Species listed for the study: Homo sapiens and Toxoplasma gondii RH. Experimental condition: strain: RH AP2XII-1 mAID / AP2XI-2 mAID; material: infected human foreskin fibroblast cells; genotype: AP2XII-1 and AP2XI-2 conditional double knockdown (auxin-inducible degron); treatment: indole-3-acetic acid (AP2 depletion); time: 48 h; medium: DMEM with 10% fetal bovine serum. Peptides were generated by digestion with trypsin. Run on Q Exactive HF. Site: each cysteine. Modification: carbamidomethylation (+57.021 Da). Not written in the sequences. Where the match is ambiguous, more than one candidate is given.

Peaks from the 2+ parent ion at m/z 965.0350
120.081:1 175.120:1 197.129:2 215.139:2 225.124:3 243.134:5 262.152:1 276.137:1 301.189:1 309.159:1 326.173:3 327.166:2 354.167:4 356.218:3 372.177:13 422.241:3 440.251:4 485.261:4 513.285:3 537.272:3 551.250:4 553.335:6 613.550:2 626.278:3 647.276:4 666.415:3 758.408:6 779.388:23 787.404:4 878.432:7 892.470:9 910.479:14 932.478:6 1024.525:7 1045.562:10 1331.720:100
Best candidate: ELELLPTQLLLEDFQK, 99%
Formula: C89H145N19O28
Explained intensity: 71%
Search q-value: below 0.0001
Protein match: RAP domain-containing protein (BN1205_083960, V4ZP41)
What each peak is:
120.081 1 immonium F
175.120 1 unassigned
197.129 2 unassigned
215.139 2 a_2+
225.124 3 b_2-H2O+
243.134 5 b_2+
262.152 1 unassigned
276.137 1 internal FQ
301.189 1 unassigned
309.159 1 unassigned
326.173 3 unassigned
327.166 2 internal PTQ
354.167 4 b_3-H2O+
356.218 3 internal LEL
372.177 13 b_3+
422.241 3 y_3+
440.251 4 internal LPTQ
485.261 4 b_4+
513.285 3 unassigned
537.272 3 y_4+
551.250 4 unassigned
553.335 6 internal PTQLL
613.550 2 unassigned
626.278 3 unassigned
647.276 4 unassigned
666.415 3 internal PTQLLL
758.408 6 unassigned
779.388 23 y_6+
787.404 4 unassigned
878.432 7 unassigned
892.470 9 y_7+
910.479 14 unassigned
932.478 6 unassigned
1024.525 7 unassigned
1045.562 10 unassigned
1331.720 100 y_11+